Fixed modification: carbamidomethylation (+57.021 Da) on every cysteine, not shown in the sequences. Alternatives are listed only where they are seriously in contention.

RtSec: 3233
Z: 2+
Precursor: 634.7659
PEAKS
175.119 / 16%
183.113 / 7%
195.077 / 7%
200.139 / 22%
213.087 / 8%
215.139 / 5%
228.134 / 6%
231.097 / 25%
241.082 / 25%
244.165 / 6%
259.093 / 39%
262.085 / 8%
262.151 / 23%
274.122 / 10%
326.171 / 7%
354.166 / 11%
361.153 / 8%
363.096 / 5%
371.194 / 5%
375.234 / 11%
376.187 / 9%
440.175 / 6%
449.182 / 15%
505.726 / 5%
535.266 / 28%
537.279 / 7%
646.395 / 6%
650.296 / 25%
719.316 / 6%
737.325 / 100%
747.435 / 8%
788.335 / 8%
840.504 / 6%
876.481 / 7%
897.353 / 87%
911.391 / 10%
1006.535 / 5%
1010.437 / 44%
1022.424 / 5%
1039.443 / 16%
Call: EELCSDCISR (very strong)
PTMs: only the fixed ones
Matched intensity: 74%
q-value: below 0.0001
Protein match: Histidine--tRNA ligase (hisS, O66522)
Neutral mass: 1267.517 Da
Order not shown by the fragments: none
Labelled peaks: y1 175.12, a2 231.10, b2-H2O 241.08, b2 259.09, y2 262.15, int(LC) 274.12, b3-H2O 354.17, int(LCS) 361.15, int(CSD) 363.10, y3 375.23, y7-H2O(2+) 440.18, y7(2+) 449.18, y8(2+) 505.73, y4 535.27, y5 650.30, y6-H2O 719.32, y6 737.33, y7 897.35, y8 1010.44

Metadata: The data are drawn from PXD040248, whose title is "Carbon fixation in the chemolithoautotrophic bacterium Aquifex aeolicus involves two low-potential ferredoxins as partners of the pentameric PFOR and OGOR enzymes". The sample was prepared from Aquifex aeolicus. Sample conditions: strain: VF5; material: cells; medium: SME mineral medium with thiosulfate under H2/CO2; time: late exponential phase; extract: total protein extract (5% SDS), S-Trap digestion. The proteins had been digested by trypsin. The mass spectrometer used was Q Exactive, with HCD as the fragmentation method.